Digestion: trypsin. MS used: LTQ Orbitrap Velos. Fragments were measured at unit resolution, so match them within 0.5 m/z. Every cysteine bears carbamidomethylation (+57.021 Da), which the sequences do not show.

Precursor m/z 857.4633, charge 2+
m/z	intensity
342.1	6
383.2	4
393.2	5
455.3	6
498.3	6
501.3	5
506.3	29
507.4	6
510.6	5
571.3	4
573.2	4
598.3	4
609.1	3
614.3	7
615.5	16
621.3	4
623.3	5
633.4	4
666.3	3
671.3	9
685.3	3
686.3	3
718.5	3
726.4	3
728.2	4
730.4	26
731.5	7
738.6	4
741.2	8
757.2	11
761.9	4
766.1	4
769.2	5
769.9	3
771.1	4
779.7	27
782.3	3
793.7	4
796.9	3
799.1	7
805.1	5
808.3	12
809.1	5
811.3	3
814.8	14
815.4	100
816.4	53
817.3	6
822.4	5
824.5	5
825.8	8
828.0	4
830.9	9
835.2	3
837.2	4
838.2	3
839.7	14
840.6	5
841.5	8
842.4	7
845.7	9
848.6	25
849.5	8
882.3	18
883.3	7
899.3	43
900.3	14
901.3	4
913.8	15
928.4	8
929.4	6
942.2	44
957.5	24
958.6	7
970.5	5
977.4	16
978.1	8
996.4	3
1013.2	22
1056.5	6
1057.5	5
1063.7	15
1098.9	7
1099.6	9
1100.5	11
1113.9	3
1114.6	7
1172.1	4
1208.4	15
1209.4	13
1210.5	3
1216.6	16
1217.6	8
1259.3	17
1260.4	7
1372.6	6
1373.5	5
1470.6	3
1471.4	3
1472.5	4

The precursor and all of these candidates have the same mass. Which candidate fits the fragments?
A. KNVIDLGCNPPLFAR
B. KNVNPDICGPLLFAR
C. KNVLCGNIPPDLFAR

C
Matching b and y ions: 13 for A, 7 for B and 18 for C.

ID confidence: 99%
Annotation: {"342.1": "b3", "393.2": "y3", "455.3": "b4", "506.3": "y4", "507.4": "y4+i", "598.3": "b5-17", "615.5": "b5", "621.3": "y5", "769.2": "b7-17", "815.4": "y7", "816.4": "y7+i", "848.6": "precursor-18(2+)", "882.3": "b8-17", "883.3": "b8-17+i", "899.3": "b8", "900.3": "b8+i", "928.4": "y8", "929.4": "y8+i", "996.4": "b9", "1099.6": "y10", "1208.4": "b11", "1209.4": "b11+i", "1259.3": "y11", "1260.4": "y11+i", "1372.6": "y12", "1373.5": "y12+i"}